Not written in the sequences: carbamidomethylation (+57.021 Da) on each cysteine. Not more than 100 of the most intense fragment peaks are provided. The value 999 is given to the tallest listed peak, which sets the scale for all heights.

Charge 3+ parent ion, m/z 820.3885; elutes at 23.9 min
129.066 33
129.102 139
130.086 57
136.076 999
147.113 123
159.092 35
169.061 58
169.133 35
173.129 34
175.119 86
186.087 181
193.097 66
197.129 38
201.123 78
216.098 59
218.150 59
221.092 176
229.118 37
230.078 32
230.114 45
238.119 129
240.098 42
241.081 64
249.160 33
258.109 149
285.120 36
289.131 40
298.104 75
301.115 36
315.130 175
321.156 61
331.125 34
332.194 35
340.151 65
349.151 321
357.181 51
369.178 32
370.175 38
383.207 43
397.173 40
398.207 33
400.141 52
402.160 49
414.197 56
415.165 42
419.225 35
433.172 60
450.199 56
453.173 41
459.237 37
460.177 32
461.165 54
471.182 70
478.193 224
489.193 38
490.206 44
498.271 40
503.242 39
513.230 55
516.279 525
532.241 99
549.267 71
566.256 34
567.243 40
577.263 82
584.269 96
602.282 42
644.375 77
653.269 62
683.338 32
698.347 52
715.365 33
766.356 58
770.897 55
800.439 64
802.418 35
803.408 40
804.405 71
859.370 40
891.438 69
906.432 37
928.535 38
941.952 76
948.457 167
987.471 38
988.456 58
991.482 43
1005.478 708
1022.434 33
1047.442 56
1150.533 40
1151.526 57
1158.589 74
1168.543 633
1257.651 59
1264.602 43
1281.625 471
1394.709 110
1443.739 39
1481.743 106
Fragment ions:
* 147.11 = y1 +K
* 218.15 = y2 +A
* 332.19 = y3 +N
* 419.23 = y4 +S
* 516.28 = y5 +P
* 644.38 = y6 +K
* 804.41 = y7 +C
* 891.44 = y8 +S
* 948.46 = y9 +G
* 1005.48 = y10 +G
* 503.24 = y10++
* 1168.54 = y11 +Y
* 1281.63 = y12 +L
* 1394.71 = y13 +I
* 1481.74 = y14 +S
* 906.43 = y17++ +DNT
* 941.95 = y18++ +A
* 991.48 = y19++ +V
* 221.09 = b2 +YG
* 349.15 = b3 +Q
* 478.19 = b4 +E
* 577.26 = b5 +V
* 129.10 = y1-H2O
* 130.09 = y1-NH3
* 201.12 = y2-NH3
* 498.27 = y5-H2O
* 987.47 = y10-H2O
* 988.46 = y10-NH3
* 1150.53 = y11-H2O
* 1151.53 = y11-NH3
* 1264.60 = y12-NH3
* 461.17 = b4-NH3
* 1047.44 = b10-H2O
* 193.10 = a2
* 321.16 = a3
* 450.20 = a4
* 549.27 = a5
* 186.09 = int(GQ)
* 216.10 = int(NT)
* 229.12 = int(EV)
* 230.08 = int(DN)
* 230.11 = int(QE-CO)
* 240.10 = int(QE-H2O)
* 258.11 = int(QE)
* 289.13 = int(CK)
* 301.12 = int(ADN)
* 315.13 = int(GQE)
* 331.13 = int(DNT)
* 370.18 = int(PSNA)
* 402.16 = int(ADNT)
* 414.20 = int(GQEV)
* 136.08 = imm Y
Match: YGQEVADNTSILYGGSCKPSNAK
Confidence in the match: 0.99
Close rivals: none
Mods: only the fixed ones
Precursor error: +0.1 ppm
Bond coverage: 19 of 22
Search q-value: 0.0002
Order taken from the database: Y1-G2, D7-T9

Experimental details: Proteins were proteolysed with trypsin. The peptide ions were fragmented by HCD; the mass spectrometer was Q Exactive HF.